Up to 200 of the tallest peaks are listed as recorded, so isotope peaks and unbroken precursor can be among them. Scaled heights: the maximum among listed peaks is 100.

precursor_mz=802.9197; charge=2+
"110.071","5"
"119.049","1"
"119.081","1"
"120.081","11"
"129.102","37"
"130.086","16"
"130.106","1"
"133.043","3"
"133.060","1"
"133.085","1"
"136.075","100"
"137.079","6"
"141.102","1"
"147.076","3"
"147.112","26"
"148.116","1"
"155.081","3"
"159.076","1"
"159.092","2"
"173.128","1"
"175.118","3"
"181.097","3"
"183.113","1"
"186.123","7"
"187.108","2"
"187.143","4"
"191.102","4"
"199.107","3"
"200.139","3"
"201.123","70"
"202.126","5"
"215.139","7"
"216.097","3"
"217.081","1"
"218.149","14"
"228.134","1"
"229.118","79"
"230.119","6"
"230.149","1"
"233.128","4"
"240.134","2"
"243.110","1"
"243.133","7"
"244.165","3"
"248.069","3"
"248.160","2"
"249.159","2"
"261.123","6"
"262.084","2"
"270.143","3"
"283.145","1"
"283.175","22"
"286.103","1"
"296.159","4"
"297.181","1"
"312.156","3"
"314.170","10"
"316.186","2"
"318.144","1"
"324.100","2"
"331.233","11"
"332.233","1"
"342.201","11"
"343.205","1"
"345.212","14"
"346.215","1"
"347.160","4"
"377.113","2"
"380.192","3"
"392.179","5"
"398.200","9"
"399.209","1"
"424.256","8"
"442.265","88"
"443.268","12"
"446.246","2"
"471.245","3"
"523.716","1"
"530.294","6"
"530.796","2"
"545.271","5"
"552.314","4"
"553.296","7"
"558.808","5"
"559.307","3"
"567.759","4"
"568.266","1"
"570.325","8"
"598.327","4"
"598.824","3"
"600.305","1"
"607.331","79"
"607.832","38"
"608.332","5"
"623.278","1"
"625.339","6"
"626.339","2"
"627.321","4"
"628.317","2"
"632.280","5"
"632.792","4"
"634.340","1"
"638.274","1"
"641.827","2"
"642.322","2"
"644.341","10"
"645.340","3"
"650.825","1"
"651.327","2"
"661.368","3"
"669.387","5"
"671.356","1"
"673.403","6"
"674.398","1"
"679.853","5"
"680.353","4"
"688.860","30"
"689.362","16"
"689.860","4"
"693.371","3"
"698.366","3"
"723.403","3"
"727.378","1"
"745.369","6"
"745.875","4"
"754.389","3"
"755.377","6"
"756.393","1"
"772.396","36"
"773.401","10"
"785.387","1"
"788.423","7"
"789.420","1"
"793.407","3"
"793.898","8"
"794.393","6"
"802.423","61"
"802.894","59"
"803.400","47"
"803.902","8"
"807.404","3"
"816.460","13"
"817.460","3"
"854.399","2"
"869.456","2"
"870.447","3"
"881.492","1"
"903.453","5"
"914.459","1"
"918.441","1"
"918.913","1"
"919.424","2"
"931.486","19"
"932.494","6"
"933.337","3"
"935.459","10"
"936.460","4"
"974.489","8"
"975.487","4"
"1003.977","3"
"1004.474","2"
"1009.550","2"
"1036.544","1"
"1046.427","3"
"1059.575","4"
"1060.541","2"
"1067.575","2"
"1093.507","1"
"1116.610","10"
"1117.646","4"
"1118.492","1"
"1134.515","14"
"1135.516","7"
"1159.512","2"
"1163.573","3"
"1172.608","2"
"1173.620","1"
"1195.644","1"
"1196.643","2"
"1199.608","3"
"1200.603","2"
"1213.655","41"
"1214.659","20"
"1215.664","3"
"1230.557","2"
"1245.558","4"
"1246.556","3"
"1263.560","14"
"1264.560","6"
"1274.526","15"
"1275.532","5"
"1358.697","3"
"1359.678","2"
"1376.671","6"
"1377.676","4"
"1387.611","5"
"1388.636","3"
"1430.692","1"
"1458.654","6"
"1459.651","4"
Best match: DIYPGKDFVQPPTK
Conf.: very strong
PTMs: none | Formula: C75H113N17O22 | Calculated mass: 1603.8246 Da | Precursor mass error: +0.1 ppm | Share of listed intensity explained: 59% | Protein match: Kininogen-1 (KNG1, P01042) | Protein positions: 249-262 | Taxon: Homo sapiens | Neutral mass: 1603.825 Da | Residues whose order the peaks leave open: D1-I2
Assignments: 136.075 = imm Y, 442.265 = y4, 607.331 = y11²⁺, 229.118 = b2, 201.123 = a2, 1213.655 = y11, 607.832 = y11²⁺ M+1, 129.102 = y1-H2O, 688.860 = y12²⁺, 147.112 = y1, 283.175 = int. PGK, 1214.659 = y11 M+1, 931.486 = y8, 689.362 = y12²⁺ M+1, 130.086 = y1-NH3, 345.212 = y3, 816.460 = y7, 443.268 = y4 M+1, 120.081 = imm F, 1116.610 = y10, 644.341 = int. PGKDFV, 398.200 = int. PGKD, 424.256 = y4-H2O, 570.325 = y5, 553.296 = y5-NH3, 186.123 = int. GK, 932.494 = y8 M+1, 261.123 = int. YP, 230.119 = b2 M+1, 530.294 = y9²⁺, 137.079 = imm Y M+1, 558.808 = y10²⁺, 545.271 = int. PGKDF, 669.387 = y6, 679.853 = y12-H2O²⁺, 202.126 = a2 M+1, 608.332 = y11²⁺ M+2, 392.179 = b3, 296.159 = int. PPT, 552.314 = y5-H2O, 680.353 = y12-H2O²⁺ M+1, 233.128 = int. YP-CO, 598.327 = y11-H2O²⁺, 689.860 = y12²⁺ M+2, 1059.575 = y9, 199.107 = int. PT, 200.139 = int. VQ-CO, 1163.573 = b10, 645.340 = int. PGKDFV M+1, 817.460 = y7 M+1, 155.081 = int. PG, 559.307 = y10²⁺ M+1, 181.097 = int. PT-H2O, 1215.664 = y11 M+2, 598.824 = y11-H2O²⁺ M+1, 1358.697 = y12-H2O, 248.160 = y2, 919.424 = b8-NH3, 530.796 = y9²⁺ M+1, 318.144 = int. YPG, 918.441 = b8-H2O, 230.149 = y2-H2O, 148.116 = y1 M+1, 914.459 = y8-NH3, 1195.644 = y11-H2O, 228.134 = int. VQ, 346.215 = y3 M+1, 130.106 = y1-H2O M+1

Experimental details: Sample origin: Homo sapiens. The sample: material: urine; clinical group: healthy; extract: protein fraction (ultrafiltration retentate, digested); fraction: fraction 6; method: LC-MS/MS, Q Exactive. Method used for fragmentation: HCD.